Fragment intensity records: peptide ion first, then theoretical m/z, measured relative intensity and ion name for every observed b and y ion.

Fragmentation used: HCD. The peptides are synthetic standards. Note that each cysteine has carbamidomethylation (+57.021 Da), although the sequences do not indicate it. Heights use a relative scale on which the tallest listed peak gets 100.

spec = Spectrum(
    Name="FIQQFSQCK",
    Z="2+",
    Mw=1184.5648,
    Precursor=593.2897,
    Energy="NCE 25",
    peakList=[
    (147.113, 10, "y1"),
    (261.160, 70, "b2"),
    (307.143, 30, "y2"),
    (335.155, 4, "y5^2+"),
    (389.218, 41, "b3"),
    (435.202, 14, "y3"),
    (463.213, 75, "y7^2+"),
    (517.277, 15, "b4"),
    (519.755, 19, "y8^2+"),
    (522.234, 62, "y4"),
    (664.345, 9, "b5"),
    (669.302, 63, "y5"),
    (751.377, 2, "b6"),
    (797.361, 59, "y6"),
    (879.436, 2, "b7"),
    (925.420, 100, "y7"),
    (1038.504, 5, "y8"),
    (1039.467, 2, "b8")
]
)

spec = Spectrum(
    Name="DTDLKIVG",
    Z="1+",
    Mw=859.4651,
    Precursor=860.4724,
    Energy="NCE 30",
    peakList=[
    (217.082, 7, "b2"),
    (288.192, 1, "y3"),
    (332.109, 100, "b3"),
    (416.287, 15, "y4"),
    (445.193, 53, "b4"),
    (529.371, 5, "y5"),
    (573.288, 16, "b5"),
    (686.372, 89, "b6"),
    (785.440, 28, "b7")
]
)

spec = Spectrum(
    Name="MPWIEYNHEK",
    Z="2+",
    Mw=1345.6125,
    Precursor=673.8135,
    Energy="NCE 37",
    peakList=[
    (147.113, 30, "y1"),
    (229.101, 23, "b2"),
    (276.155, 17, "y2"),
    (413.214, 64, "y3"),
    (415.180, 90, "b3"),
    (527.257, 30, "y4"),
    (528.264, 15, "b4"),
    (608.293, 17, "y9^2+"),
    (657.307, 20, "b5"),
    (690.321, 47, "y5"),
    (819.363, 75, "y6"),
    (820.370, 24, "b6"),
    (932.447, 100, "y7"),
    (1118.526, 55, "y8"),
    (1215.579, 17, "y9")
]
)

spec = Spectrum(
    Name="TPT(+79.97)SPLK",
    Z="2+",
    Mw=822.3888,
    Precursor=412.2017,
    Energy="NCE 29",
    peakList=[
    (147.113, 24, "y1"),
    (199.108, 10, "b2"),
    (260.197, 3, "y2"),
    (357.250, 10, "y3"),
    (361.678, 100, "y6^2+"),
    (380.122, 1, "b3"),
    (444.282, 12, "y4"),
    (467.154, 2, "b4"),
    (677.291, 2, "b6"),
    (722.348, 2, "y6")
]
)

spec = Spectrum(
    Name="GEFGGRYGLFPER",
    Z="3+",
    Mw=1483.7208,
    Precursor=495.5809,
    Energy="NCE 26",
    peakList=[
    (175.119, 4, "y1"),
    (187.071, 13, "b2"),
    (201.111, 2, "y3^2+"),
    (274.645, 2, "y4^2+"),
    (401.214, 15, "y3"),
    (547.791, 6, "y9^2+"),
    (548.283, 8, "y4"),
    (576.301, 53, "y10^2+"),
    (649.836, 100, "y11^2+"),
    (881.452, 1, "y7"),
    (937.453, 3, "b9")
]
)

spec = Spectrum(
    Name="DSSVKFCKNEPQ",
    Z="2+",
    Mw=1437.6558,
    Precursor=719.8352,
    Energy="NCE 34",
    peakList=[
    (147.076, 22, "y1"),
    (203.066, 4, "b2"),
    (244.129, 100, "y2"),
    (290.098, 8, "b3"),
    (373.172, 1, "y3"),
    (389.167, 4, "b4"),
    (525.755, 8, "y8^2+"),
    (533.753, 2, "b9^2+"),
    (575.290, 2, "y9^2+"),
    (598.274, 4, "b10^2+"),
    (615.310, 4, "y5"),
    (618.806, 2, "y10^2+"),
    (646.801, 4, "b11^2+"),
    (664.330, 8, "b6"),
    (775.340, 6, "y6"),
    (824.361, 4, "b7"),
    (922.409, 10, "y7"),
    (952.456, 3, "b8"),
    (1050.504, 10, "y8"),
    (1066.499, 2, "b9"),
    (1149.572, 1, "y9"),
    (1195.541, 11, "b10")
]
)

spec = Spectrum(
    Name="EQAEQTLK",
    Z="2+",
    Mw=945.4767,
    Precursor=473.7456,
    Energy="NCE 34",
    peakList=[
    (147.113, 55, "y1"),
    (258.108, 16, "b2"),
    (260.197, 22, "y2"),
    (329.146, 9, "b3"),
    (361.245, 37, "y3"),
    (489.303, 31, "y4"),
    (618.346, 38, "y5"),
    (689.383, 100, "y6")
]
)

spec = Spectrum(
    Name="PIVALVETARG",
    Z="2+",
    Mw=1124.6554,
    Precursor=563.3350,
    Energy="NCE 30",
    peakList=[
    (211.144, 75, "b2"),
    (232.140, 1, "y2"),
    (303.178, 2, "y3"),
    (310.213, 32, "b3"),
    (381.250, 29, "b4"),
    (404.225, 10, "y4"),
    (494.334, 12, "b5"),
    (533.268, 22, "y5"),
    (593.402, 2, "b6"),
    (632.336, 45, "y6"),
    (745.420, 40, "y7"),
    (816.457, 70, "y8"),
    (915.526, 100, "y9"),
    (1028.610, 10, "y10")
]
)

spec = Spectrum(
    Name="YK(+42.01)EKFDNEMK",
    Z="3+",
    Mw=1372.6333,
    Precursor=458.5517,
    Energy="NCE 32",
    peakList=[
    (147.113, 61, "y1"),
    (278.153, 68, "y2"),
    (334.176, 37, "b2"),
    (369.695, 3, "b5^2+"),
    (407.196, 7, "y3"),
    (427.208, 9, "b6^2+"),
    (456.218, 15, "y7^2+"),
    (463.219, 19, "b3"),
    (484.230, 6, "b7^2+"),
    (520.740, 13, "y8^2+"),
    (521.239, 41, "y4"),
    (548.751, 6, "b8^2+"),
    (591.314, 2, "b4"),
    (605.792, 100, "y9^2+"),
    (636.266, 43, "y5"),
    (738.382, 5, "b5"),
    (783.334, 56, "y6"),
    (853.409, 7, "b6"),
    (911.429, 17, "y7"),
    (967.452, 8, "b7"),
    (1040.472, 7, "y8"),
    (1096.495, 5, "b8")
]
)

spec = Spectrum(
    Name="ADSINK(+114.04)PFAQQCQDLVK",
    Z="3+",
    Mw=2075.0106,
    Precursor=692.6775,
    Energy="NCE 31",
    peakList=[
    (147.113, 44, "y1"),
    (187.071, 67, "b2"),
    (246.181, 23, "y2"),
    (274.103, 69, "b3"),
    (359.265, 16, "y3"),
    (381.694, 5, "y6^2+"),
    (387.187, 6, "b4"),
    (474.292, 21, "y4"),
    (509.753, 7, "y8^2+"),
    (529.767, 6, "b9^2+"),
    (545.271, 5, "y9^2+"),
    (602.351, 21, "y5"),
    (667.332, 83, "y11^2+"),
    (743.368, 34, "b6"),
    (762.381, 80, "y6"),
    (788.401, 60, "y12^2+"),
    (845.422, 41, "y13^2+"),
    (890.440, 65, "y7"),
    (901.965, 5, "y14^2+"),
    (945.481, 9, "y15^2+"),
    (987.489, 8, "b8"),
    (1018.499, 37, "y8"),
    (1058.526, 11, "b9"),
    (1089.536, 41, "y9"),
    (1236.604, 10, "y10"),
    (1333.657, 100, "y11")
]
)

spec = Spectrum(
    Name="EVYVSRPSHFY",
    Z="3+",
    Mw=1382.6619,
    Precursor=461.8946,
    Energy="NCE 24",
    peakList=[
    (182.081, 7, "y1"),
    (229.118, 4, "b2"),
    (329.150, 8, "y2"),
    (403.701, 4, "y6^2+"),
    (447.217, 84, "y7^2+"),
    (496.751, 68, "y8^2+"),
    (578.282, 100, "b5"),
    (627.817, 3, "y10^2+"),
    (650.293, 4, "y5"),
    (893.426, 2, "y7")
]
)

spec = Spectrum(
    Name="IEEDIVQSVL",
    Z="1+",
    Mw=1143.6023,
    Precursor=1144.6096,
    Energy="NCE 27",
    peakList=[
    (132.102, 2, "y1"),
    (231.170, 3, "y2"),
    (243.134, 17, "b2"),
    (318.202, 2, "y3"),
    (372.177, 13, "b3"),
    (446.261, 23, "y4"),
    (487.203, 100, "b4"),
    (545.329, 11, "y5"),
    (600.288, 77, "b5"),
    (699.356, 61, "b6"),
    (827.415, 28, "b7"),
    (914.447, 24, "b8"),
    (1013.515, 11, "b9")
]
)

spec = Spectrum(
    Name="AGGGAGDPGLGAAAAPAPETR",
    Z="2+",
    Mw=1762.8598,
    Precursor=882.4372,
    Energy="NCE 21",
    peakList=[
    (175.119, 2, "y1"),
    (243.109, 2, "b4"),
    (276.167, 6, "y2"),
    (314.146, 9, "b5"),
    (371.167, 3, "b6"),
    (486.194, 85, "b7"),
    (502.262, 31, "y4"),
    (573.299, 3, "y5"),
    (639.844, 49, "y14^2+"),
    (670.352, 100, "y6"),
    (697.357, 3, "y15^2+"),
    (725.868, 7, "y16^2+"),
    (741.389, 38, "y7"),
    (753.353, 31, "b10"),
    (761.386, 4, "y17^2+"),
    (789.897, 6, "y18^2+"),
    (810.374, 7, "b11"),
    (812.426, 18, "y8"),
    (818.408, 10, "y19^2+"),
    (846.919, 2, "y20^2+"),
    (881.411, 15, "b12"),
    (883.463, 21, "y9"),
    (952.448, 13, "b13"),
    (954.500, 7, "y10"),
    (1011.522, 35, "y11"),
    (1023.485, 22, "b14"),
    (1094.522, 47, "b15"),
    (1124.606, 3, "y12"),
    (1181.627, 3, "y13"),
    (1191.575, 1, "b16"),
    (1262.612, 12, "b17"),
    (1278.680, 68, "y14"),
    (1393.707, 3, "y15"),
    (1450.729, 4, "y16"),
    (1488.708, 2, "b19"),
    (1589.755, 1, "b20")
]
)

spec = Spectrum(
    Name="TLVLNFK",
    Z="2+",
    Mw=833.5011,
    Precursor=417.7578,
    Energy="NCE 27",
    peakList=[
    (147.113, 2, "y1"),
    (215.139, 34, "b2"),
    (294.181, 10, "y2"),
    (310.692, 1, "y5^2+"),
    (314.207, 2, "b3"),
    (367.234, 2, "y6^2+"),
    (408.224, 15, "y3"),
    (521.308, 30, "y4"),
    (620.377, 100, "y5"),
    (733.461, 7, "y6")
]
)